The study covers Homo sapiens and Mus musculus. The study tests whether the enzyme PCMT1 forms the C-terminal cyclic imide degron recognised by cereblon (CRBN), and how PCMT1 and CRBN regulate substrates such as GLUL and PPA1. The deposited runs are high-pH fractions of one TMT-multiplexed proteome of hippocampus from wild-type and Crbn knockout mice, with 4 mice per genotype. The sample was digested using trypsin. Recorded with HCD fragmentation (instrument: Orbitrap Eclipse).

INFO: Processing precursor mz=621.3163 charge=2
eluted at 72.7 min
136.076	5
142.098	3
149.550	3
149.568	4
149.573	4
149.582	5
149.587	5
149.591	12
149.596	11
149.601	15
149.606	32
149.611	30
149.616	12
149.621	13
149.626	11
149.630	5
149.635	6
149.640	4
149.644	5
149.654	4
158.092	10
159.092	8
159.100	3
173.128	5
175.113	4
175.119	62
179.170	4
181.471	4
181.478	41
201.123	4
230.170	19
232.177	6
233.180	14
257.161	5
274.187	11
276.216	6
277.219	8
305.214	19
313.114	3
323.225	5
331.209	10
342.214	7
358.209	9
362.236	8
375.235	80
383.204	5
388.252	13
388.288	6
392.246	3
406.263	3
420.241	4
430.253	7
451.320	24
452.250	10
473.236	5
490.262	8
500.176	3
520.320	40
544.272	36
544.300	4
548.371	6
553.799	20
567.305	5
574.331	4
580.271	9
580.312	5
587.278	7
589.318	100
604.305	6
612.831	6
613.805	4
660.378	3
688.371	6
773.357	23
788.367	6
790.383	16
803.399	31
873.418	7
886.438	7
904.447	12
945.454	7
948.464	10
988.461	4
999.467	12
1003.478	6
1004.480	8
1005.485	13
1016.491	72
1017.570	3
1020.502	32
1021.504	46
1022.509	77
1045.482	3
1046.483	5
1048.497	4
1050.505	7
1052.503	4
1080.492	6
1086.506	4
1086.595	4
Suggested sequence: [TMTpro]-M[Oxidation]WNDTVR, near certain, 99%
Modified residues: a TMTpro tag on the N-terminus and oxidation on M1; Precursor error: -1.2 ppm; Explained intensity: 33%; Backbone bonds with an ion: 6 of 6; Observed mass: 1240.618 Da; Order taken from the database: none
Annotation: 589.318 (precursor-CH4SO++), 375.235 (y3), 175.119 (y1), 803.399 (b4-CH4SO), 773.357 (y6-NH3), 305.214 (whole tag), 790.383 (y6), 904.447 (b5-CH4SO), 274.187 (y2), 158.092 (y1-NH3), 452.250 (b1), 358.209 (y3-NH3), 159.092 (immonium W), 490.262 (y4), 587.278 (y5-NH3), 604.305 (y5), 688.371 (b3-CH4SO), 473.236 (y4-NH3), 257.161 (y2-NH3), 574.331 (b2-CH4SO)